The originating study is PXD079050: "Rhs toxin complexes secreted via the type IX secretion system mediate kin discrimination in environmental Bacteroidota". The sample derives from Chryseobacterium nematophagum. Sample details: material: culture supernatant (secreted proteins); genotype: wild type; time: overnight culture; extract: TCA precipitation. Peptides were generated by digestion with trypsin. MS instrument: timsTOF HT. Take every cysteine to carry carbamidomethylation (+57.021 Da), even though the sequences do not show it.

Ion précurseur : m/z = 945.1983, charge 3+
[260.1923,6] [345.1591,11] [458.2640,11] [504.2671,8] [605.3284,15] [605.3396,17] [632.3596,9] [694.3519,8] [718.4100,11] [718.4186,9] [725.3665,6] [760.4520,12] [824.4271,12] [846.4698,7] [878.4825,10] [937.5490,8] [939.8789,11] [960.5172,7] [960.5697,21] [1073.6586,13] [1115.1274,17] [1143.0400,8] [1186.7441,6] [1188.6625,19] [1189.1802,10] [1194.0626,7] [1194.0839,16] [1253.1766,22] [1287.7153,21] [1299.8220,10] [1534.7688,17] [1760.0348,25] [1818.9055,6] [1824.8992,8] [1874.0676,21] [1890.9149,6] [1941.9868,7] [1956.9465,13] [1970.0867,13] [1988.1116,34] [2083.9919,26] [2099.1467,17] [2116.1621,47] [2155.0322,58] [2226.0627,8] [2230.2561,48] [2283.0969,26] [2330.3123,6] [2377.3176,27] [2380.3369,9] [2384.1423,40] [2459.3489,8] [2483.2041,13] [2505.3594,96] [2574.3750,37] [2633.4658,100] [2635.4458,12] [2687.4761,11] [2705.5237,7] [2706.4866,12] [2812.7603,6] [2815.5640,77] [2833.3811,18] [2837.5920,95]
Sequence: unassigned
Observed mass: 2832.573 Da